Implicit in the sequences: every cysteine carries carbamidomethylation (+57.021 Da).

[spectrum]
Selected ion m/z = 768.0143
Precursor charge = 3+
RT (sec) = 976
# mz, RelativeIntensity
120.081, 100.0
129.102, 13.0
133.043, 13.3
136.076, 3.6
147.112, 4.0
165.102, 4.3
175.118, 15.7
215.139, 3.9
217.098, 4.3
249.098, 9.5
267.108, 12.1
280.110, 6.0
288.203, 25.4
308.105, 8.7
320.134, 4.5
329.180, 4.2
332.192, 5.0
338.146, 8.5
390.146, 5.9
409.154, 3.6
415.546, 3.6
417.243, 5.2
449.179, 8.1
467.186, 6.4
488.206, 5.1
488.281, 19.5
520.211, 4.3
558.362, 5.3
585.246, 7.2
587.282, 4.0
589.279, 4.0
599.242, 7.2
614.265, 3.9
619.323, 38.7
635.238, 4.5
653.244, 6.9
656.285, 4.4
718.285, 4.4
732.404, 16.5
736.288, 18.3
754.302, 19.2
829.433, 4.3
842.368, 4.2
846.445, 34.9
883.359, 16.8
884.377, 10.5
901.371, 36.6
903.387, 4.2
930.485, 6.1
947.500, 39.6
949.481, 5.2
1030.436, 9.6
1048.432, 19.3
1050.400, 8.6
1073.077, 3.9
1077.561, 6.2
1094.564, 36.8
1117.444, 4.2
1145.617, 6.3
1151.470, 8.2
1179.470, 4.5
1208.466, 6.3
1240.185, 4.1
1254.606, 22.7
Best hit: EHAEADTFFCFTNLMAEIR, secure, 99%
Modified residues: only the fixed ones | Formula: C101H148N26O32S2 | Share of listed intensity explained: 80% | Precursor neutral mass: 2301.021 Da | Residues the ladder does not order: E1-H2, A5-D6
Peak assignments:
120.081 → immonium F
133.043 → immonium C(cam)
175.118 → y1
249.098 → b2-H2O
267.108 → b2
280.110 → FC-CO internal
288.203 → y2
308.105 → FC internal
320.134 → b3-H2O
329.180 → TNL internal
338.146 → b3
409.154 → CFT internal
417.243 → y3
449.179 → b4-H2O
467.186 → b4
488.281 → y4
520.211 → b5-H2O
619.323 → y5
635.238 → b6-H2O
653.244 → b6
732.404 → y6
736.288 → b7-H2O
754.302 → b7
829.433 → y7-NH3
842.368 → b14(2+)
846.445 → y7
883.359 → b8-H2O
901.371 → b8
930.485 → y8-NH3
947.500 → y8
1030.436 → b9-H2O
1048.432 → b9
1077.561 → y9-NH3
1094.564 → y9
1208.466 → b10
1254.606 → y10

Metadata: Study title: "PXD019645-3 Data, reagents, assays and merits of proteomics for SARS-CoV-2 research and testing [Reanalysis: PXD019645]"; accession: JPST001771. Recorded for this sample: material: cells. Protease for the digest: trypsin. Data were collected on Orbitrap Fusion Lumos.